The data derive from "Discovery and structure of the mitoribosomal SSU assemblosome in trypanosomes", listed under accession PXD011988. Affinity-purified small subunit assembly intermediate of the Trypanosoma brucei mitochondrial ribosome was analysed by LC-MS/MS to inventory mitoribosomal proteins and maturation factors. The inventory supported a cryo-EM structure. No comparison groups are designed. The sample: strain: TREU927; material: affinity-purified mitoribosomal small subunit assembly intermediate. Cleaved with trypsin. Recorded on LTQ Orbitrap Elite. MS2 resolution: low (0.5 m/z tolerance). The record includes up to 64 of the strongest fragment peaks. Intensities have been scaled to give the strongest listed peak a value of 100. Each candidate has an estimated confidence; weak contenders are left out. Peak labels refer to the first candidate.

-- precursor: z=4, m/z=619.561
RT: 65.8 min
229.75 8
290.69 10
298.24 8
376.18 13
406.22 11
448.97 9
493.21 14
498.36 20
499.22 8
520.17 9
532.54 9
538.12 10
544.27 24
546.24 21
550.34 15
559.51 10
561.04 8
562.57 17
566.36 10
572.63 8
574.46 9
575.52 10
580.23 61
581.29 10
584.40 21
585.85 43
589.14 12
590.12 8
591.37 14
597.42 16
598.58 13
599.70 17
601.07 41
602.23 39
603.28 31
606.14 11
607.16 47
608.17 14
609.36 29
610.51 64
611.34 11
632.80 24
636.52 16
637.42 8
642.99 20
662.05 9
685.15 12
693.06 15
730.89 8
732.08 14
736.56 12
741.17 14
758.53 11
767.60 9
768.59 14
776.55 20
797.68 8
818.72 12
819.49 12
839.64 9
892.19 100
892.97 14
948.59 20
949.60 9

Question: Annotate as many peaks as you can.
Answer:
* 892.19 = b16 2+
* 610.51 = y16 3+
* 580.23 = y5
* 498.36 = b10 2+
* 948.59 = b17 2+
* 776.55 = y13 2+
* 562.57 = b11 2+
* 550.34 = b5
* 493.21 = y4
* 741.17 = y12 2+
* 818.72 = b15 2+
* 406.22 = y3
* 581.29 = y5 iso1

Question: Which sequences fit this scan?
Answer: LHTVVPGGYAQFLHDFLSSC[+57.0215]AR
Confidence: 99%

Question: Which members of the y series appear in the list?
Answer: y3, y4, y5, y12, y13 and y16.